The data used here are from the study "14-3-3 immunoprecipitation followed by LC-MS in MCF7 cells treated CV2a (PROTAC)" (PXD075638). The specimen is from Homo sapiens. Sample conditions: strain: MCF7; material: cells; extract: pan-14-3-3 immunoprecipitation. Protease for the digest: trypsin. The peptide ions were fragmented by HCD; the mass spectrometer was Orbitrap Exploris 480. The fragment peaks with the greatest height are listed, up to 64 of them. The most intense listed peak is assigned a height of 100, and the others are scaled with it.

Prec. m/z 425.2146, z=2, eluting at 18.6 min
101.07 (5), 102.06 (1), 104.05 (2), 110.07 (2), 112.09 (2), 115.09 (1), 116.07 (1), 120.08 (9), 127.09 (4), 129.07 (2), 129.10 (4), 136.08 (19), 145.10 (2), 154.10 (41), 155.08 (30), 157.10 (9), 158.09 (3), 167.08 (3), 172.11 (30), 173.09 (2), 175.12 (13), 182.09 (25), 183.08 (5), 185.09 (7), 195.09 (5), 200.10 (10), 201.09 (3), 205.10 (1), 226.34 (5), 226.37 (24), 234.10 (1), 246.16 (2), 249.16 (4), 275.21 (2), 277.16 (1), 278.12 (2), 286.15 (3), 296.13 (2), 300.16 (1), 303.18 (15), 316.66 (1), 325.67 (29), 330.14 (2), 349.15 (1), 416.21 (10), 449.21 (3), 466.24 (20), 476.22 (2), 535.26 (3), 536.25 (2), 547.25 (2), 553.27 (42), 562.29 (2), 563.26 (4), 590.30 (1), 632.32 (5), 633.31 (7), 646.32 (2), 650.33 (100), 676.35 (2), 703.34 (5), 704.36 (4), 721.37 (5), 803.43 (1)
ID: QAPSYQR
Confidence: 0.75
Alternative assignments: something else (prob. 0.25)
Observed mass: 848.415 Da
Annotated peaks:
101.07 5 a1
102.06 1 ?
104.05 2 ?
110.07 2 ?
112.09 2 immonium R-NH3
115.09 1 ?
116.07 1 ?
120.08 9 ?
127.09 4 ?
129.07 2 ?
129.10 4 ?
136.08 19 immonium Y
145.10 2 ?
154.10 41 ?
155.08 30 ?
157.10 9 internal PS-CO
158.09 3 y1-NH3
167.08 3 internal PS-H2O
172.11 30 a2
173.09 2 ?
175.12 13 y1
182.09 25 b2-H2O
183.08 5 b2-NH3
185.09 7 internal PS
195.09 5 ?
200.10 10 b2
201.09 3 ?
205.10 1 ?
226.34 5 ?
226.37 24 ?
234.10 1 ?
246.16 2 ?
249.16 4 ?
275.21 2 ?
277.16 1 ?
278.12 2 ?
286.15 3 y2-NH3
296.13 2 ?
300.16 1 ?
303.18 15 y2
316.66 1 y5-H2O^2
325.67 29 y5^2
330.14 2 ?
349.15 1 ?
416.21 10 parent-H2O^2
449.21 3 y3-NH3
466.24 20 y3
476.22 2 internal PSYQ
535.26 3 y4-H2O
536.25 2 y4-NH3
547.25 2 b5
553.27 42 y4
562.29 2 ?
563.26 4 ?
590.30 1 ?
632.32 5 y5-H2O
633.31 7 ?
646.32 2 ?
650.33 100 y5
676.35 2 ?
703.34 5 ?
704.36 4 ?
721.37 5 y6
803.43 1 ?